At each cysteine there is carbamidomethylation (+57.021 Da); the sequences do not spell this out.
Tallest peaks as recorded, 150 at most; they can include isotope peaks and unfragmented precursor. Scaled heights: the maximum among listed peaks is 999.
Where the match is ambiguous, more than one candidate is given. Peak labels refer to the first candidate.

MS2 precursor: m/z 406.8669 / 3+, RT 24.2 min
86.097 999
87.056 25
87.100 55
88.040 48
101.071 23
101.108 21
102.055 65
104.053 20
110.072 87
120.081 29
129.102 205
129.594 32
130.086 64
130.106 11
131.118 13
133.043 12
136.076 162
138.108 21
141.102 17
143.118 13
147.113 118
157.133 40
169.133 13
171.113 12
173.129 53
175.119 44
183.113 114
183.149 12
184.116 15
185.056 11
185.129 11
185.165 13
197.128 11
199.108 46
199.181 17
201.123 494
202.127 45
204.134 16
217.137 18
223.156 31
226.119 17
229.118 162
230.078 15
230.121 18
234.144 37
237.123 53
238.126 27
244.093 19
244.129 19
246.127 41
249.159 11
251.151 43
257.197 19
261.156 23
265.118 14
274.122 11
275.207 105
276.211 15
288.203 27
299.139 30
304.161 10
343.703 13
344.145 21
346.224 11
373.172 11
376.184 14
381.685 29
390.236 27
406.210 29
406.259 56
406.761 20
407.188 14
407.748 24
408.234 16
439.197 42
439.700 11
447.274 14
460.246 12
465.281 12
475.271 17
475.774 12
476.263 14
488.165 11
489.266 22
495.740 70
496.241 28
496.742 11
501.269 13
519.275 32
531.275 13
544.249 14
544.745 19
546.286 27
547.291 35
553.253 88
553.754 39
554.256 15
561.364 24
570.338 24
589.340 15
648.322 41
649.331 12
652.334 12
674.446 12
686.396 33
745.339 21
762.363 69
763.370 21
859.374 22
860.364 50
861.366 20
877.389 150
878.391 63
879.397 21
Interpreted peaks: 147.113 [y1 +K], 275.207 [y2 +K], 138.108 [y2^2], 390.236 [y3 +D], 519.275 [y4 +E], 648.322 [y5 +E], 762.363 [y6 +N], 381.685 [y6^2], 877.389 [y7 +D], 439.197 [y7^2], 495.740 [y8^2 +L], 553.253 [y9^2 +D], 229.118 [b2 +LD], 129.102 [y1-18], 130.086 [y1-17], 257.197 [y2-18], 129.594 [y2-17^2], 501.269 [y4-18], 745.339 [y6-17], 373.172 [y6-17^2], 859.374 [y7-18], 860.364 [y7-17], 544.249 [y9-18^2], 544.745 [y9-17^2], 201.123 [a2], 230.078 [internal-DN], 244.093 [internal-NE], 244.129 [internal-DK], 344.145 [internal-DLD], 488.165 [internal-DNEE], 86.097 [Imm-L/I], 87.056 [Imm-N], 88.040 [Imm-D], 101.108 [Imm-K], 102.055 [Imm-E], 87.100 [Imm-L/I iso1], 130.106 [y1-18 iso1], 202.127 [a2 iso1], 230.121 [b2 iso1], 276.211 [y2 iso1], 439.700 [y7^2 iso1], 496.241 [y8^2 iso1], 496.742 [y8^2 iso2], 553.754 [y9^2 iso1], 554.256 [y9^2 iso2], 649.331 [y5 iso1], 763.370 [y6 iso1], 861.366 [y7-17 iso1], 878.391 [y7 iso1], 879.397 [y7 iso2]
Candidate: LDLDNEEDKK
Confidence in the match: 99%
Precursor error: +1.1 ppm
Intensity explained: 68%
Bonds covered: 9 of 9
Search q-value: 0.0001
Protein: Elongation factor 1-gamma (GL50803_0012102, A8BFR0)
Measured neutral mass: 1217.579 Da

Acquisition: The specimen is from Giardia lamblia ATCC 50803. The digest was prepared with trypsin. Instrument and fragmentation method: Q Exactive Plus, HCD.